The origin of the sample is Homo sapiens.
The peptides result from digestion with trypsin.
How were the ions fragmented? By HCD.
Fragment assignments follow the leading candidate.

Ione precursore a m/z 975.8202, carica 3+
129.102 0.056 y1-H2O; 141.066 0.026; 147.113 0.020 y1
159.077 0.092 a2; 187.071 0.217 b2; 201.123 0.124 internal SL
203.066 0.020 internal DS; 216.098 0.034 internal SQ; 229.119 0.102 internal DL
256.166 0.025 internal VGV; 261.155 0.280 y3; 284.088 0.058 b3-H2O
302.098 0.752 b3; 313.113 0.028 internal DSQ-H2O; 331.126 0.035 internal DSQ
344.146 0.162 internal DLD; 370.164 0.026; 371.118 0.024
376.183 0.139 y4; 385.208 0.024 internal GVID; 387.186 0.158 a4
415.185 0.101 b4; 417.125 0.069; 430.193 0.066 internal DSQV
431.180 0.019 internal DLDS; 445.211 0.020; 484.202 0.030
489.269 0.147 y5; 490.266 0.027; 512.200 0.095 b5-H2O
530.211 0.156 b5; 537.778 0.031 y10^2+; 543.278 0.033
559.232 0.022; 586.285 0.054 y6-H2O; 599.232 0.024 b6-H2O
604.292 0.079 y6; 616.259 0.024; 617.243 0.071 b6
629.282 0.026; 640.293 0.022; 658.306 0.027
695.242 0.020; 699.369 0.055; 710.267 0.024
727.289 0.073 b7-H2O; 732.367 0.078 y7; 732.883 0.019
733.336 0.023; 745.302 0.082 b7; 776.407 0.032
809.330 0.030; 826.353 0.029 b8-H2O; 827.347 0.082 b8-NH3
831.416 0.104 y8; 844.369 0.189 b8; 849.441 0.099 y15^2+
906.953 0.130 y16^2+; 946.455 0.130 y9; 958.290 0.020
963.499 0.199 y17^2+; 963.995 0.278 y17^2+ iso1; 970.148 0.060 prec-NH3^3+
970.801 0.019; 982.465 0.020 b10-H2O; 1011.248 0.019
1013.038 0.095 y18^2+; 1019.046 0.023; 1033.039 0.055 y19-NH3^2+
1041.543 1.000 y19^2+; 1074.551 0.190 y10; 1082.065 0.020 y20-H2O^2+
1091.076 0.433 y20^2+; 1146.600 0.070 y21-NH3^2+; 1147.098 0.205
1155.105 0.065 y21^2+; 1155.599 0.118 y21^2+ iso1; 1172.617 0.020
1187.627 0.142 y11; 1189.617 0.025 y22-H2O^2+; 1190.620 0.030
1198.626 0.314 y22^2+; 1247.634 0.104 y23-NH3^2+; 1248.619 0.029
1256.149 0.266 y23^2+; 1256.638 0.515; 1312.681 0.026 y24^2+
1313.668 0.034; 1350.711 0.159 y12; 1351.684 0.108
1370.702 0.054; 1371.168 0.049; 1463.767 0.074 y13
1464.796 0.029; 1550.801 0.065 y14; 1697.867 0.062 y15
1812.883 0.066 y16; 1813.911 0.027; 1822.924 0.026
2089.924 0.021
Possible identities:
#1 GEDLDSQVGVIDFSLYLKDVQDLDGGK [99%]
Modifications: none
Chemical formula: C128H201N31O47
Precursor mass error: +3.3 ppm
Intensity explained: 82%
Taxon: Homo sapiens
Precursor neutral mass: 2924.439 Da
Order not fixed by the main ion series: G1-E2